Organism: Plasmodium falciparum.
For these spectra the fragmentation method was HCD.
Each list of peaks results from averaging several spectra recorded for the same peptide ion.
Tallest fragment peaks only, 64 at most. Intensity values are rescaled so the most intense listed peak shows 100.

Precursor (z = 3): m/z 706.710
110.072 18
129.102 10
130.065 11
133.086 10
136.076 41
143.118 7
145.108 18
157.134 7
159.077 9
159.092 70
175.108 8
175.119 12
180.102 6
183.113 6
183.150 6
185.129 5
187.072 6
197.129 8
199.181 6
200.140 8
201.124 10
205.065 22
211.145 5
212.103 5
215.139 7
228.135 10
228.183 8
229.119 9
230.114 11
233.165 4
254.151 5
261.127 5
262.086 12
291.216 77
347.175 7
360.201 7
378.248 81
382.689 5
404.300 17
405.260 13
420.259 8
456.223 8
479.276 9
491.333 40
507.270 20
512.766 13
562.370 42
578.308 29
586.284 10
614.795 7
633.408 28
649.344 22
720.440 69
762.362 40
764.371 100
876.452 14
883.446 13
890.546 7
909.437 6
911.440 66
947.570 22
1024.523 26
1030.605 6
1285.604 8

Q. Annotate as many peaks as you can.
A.
| m/z | ion |
|---|---|
| 145.108 | intact tag |
| 157.134 | internal AI-CO |
| 159.077 | internal SA |
| 183.113 | internal IS-H2O |
| 185.129 | internal AI |
| 187.072 | internal AD |
| 201.124 | internal IS |
| 205.065 | internal M[+15.9949]G |
| 212.103 | internal SAA-H2O |
| 228.135 | internal GGI |
| 230.114 | internal SAA |
| 261.127 | internal LM[+15.9949] |
| 262.086 | internal M[+15.9949]GG |
| 291.216 | y1 |
| 360.201 | b2 |
| 378.248 | y2 |
| 479.276 | a3 |
| 491.333 | y3 |
| 507.270 | b3 |
| 562.370 | y4 |
| 578.308 | b4 |
| 633.408 | y5 |
| 649.344 | b5 |
| 720.440 | y6 |
| 764.371 | b6 |
| 883.446 | a7 |
| 890.546 | y8 |
| 911.440 | b7 |
| 947.570 | y9 |
| 1024.523 | b8 |
| 1030.605 | y10-CH4SO |
| 1285.604 | b11 |

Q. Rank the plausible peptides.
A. [+144.1021]-TNFAADFLM[+15.9949]GGISAAISK[+144.1021]
Assignment confidence: very high

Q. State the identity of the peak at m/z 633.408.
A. The peak at m/z 633.408 is the ion y5, which here means the last 5 residues (AAISK), charge 1+.

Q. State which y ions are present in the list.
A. y1, y2, y3, y4, y5, y6, y8 and y9.